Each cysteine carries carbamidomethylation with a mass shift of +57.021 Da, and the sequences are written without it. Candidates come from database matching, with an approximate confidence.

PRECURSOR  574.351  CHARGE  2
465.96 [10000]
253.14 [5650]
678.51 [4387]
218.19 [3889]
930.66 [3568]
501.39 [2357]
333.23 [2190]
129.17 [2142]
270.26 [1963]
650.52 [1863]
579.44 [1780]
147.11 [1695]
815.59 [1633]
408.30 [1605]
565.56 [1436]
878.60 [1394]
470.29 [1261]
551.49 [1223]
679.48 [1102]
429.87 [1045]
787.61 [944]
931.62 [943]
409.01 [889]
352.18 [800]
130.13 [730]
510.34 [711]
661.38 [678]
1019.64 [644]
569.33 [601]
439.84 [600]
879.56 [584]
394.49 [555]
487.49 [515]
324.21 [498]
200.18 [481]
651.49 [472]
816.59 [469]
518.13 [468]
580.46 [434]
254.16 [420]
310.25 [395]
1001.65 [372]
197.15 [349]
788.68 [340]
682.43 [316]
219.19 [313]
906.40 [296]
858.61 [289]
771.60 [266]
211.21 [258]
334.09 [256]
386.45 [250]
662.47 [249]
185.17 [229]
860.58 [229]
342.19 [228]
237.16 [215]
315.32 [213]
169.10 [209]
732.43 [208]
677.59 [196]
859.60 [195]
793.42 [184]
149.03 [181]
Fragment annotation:
129.17	y1-H2O+
147.11	y1+
200.18	y2-H2O+
218.19	y2+
253.14	b2-NH3+
270.26	b2+
333.23	y3+
408.30	b7++
439.84	y8++
465.96	b8++
470.29	y4+
501.39	b9++
551.49	a5+
565.56	precursor-H2O++
569.33	y5+
579.44	b5+
580.46	b5+ iso1
650.52	a6+
678.51	b6+
679.48	b6+ iso1
682.43	y6+
787.61	a7+
815.59	b7+
816.59	b7+ iso1
860.58	y8-H2O+
878.60	y8+
879.56	y8+ iso1
930.66	b8+
931.62	b8+ iso1
1001.65	b9+
Candidates:
1. LRPVIVHDAK, probability 0.99
Modifications: none
Formula: C52H90N16O13
Theoretical neutral mass: 1146.6873 Da
Intensity explained: 81%
Protein: mannose-6-phosphate isomerase (manA, I7G517)
Protein's organism: Mycolicibacterium smegmatis

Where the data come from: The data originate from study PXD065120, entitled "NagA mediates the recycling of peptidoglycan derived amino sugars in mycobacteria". Organism(s): Mycolicibacterium smegmatis. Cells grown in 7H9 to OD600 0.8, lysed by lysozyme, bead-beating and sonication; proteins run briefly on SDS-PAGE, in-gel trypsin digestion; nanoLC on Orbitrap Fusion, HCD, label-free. Sample conditions: material: whole cells; medium: Middlebrook 7H9; time: mid-exponential phase (OD600 0.8); genotype: wild type. The enzyme used for digestion was trypsin. Analysis was carried out on Orbitrap Fusion. Fragments were measured at unit resolution, so match them within 0.5 m/z.